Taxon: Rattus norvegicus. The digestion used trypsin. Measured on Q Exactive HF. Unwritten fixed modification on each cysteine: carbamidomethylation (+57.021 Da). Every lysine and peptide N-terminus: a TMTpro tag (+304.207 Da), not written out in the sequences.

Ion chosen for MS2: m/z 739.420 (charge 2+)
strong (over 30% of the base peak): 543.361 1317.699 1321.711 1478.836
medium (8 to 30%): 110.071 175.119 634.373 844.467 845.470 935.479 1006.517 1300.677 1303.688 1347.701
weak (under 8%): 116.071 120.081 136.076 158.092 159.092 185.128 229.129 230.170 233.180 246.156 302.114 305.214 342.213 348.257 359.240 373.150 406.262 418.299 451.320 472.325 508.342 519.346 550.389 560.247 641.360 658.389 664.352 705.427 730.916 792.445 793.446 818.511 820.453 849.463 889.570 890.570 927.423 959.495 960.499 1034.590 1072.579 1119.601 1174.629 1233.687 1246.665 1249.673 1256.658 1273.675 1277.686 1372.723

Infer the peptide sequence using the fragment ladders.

Given a precursor m/z of 739.420 and a charge of 2+, the neutral mass equals 1476.825 Da.

The y series goes from the C-terminus, and its starting value is water plus a proton (19.018):
y1 175.119: +156.101 = R
y2 246.156: +71.037 = A
y3 359.240: +113.084 = L/I
y4 472.325: +113.085 = L/I
y5 543.361: +71.036 = A
y6 658.389: +115.028 = D
y7 844.467: +186.078 = W
y8 959.495: +115.028 = D
y9 1072.579: +113.084 = L/I
Step from the last y ion to MH+: 405.25 = T with the terminal +304.21

Here is the b series, read from the N-terminus and starting from a proton (1.007):
b1 406.262: +405.255 = T with the terminal +304.21
b2 519.346: +113.084 = L/I
b3 634.373: +115.027 = D
b4 820.453: +186.080 = W
b5 935.479: +115.026 = D
b6 1006.517: +71.038 = A
b7 1119.601: +113.084 = L/I
Subtracting water and the last b ion from MH+: 340.22 = a gap (residues unknown)

The spectrum is assigned to TLDWDALLAR, calculated mass 1476.826 Da. Caveat: nothing in these steps tells L from I.

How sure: 99%
Annotation:
y5+	543.361
y7+	844.467
b5+	935.479
b3+	634.373
b6+	1006.517
y1+	175.119
b7+	1119.601
y9+	1072.579
b2+	519.346
b1+	406.262
immonium W	159.092
cleaved tag	305.214
y6+	658.389
y3-NH3+	342.213
b4+	820.453
y2-NH3+	229.129
y1-NH3+	158.092
y2+	246.156
int(WDA)	373.150
y3+	359.240
y4+	472.325
y8+	959.495
y6-NH3+	641.360